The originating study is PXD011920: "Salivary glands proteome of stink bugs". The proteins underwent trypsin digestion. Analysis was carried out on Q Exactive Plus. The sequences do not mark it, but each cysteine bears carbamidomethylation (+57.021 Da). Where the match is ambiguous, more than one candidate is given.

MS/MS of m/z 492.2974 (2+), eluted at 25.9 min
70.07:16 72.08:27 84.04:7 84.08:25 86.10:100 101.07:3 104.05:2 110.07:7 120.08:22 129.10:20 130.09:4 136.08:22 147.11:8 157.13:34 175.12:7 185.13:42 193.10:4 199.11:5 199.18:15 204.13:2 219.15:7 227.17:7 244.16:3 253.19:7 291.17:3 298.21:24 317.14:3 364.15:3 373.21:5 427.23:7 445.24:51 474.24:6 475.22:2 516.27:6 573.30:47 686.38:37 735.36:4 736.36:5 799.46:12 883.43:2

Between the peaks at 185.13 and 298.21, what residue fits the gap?
The two peaks differ by 113.08; this matches leucine or isoleucine (L/I), residue mass 113.08.

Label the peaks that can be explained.
imm P 70.07, imm K-NH3 84.08, imm L/I 86.10, y1-H2O 129.10, y1-NH3 130.09, y1 147.11, a2 157.13, b2 185.13, LI-CO internal 199.18, y2 204.13, LI internal 227.17, y3 291.17, b3 298.21, y5-H2O 427.23, y5 445.24, y6 516.27, y7 573.30, y8 686.38, y9 799.46

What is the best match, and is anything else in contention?
ALILGAPGSGK
Match confidence: 99%

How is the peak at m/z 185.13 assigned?
m/z 185.13 is labelled b2, which refers to the first 2 residues (AL), charge 1+.

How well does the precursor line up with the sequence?
The calculated value is m/z 492.2978, and the resulting error is -0.9 ppm.

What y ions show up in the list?
y1, y2, y3, y5, y6, y7, y8 and y9.